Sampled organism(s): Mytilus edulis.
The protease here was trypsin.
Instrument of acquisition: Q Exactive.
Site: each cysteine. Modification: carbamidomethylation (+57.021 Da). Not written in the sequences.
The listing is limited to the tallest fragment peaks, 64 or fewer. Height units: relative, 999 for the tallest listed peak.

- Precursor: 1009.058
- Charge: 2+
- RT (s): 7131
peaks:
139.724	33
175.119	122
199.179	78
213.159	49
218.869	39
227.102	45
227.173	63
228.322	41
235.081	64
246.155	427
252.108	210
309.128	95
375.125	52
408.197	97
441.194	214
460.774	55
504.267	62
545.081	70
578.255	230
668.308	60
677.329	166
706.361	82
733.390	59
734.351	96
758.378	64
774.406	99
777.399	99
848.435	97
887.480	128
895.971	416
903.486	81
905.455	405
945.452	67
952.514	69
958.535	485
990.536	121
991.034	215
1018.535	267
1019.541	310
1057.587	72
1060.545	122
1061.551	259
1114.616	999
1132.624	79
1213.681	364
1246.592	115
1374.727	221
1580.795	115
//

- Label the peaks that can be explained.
  175.12 is y1, 199.18 is a2, 227.17 is b2, 246.16 is y2, 441.19 is int PIDD, 578.26 is int PIDDH, 733.39 is y15 2+, 774.41 is y8, 887.48 is y9, 895.97 is y18 2+, 903.49 is b8, 952.51 is y19 2+, 958.54 is y10, 1057.59 is y11, 1114.62 is y12, 1213.68 is y13, 1580.80 is y16

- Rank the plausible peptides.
  ILPIDDHVGVAIAGLTADAR 0.99
Probable second peptide in the scan: NHGVIM[+15.9949]PDANKENTLNQLIGAAFGAAGQR, charge 3, m/z 1008.50; its peaks: 252.11 is b2, 309.13 is b3, 408.20 is b4, 706.36 is y7, 777.40 is y8, 848.44 is y9, 905.46 is y10, 1018.54 is y11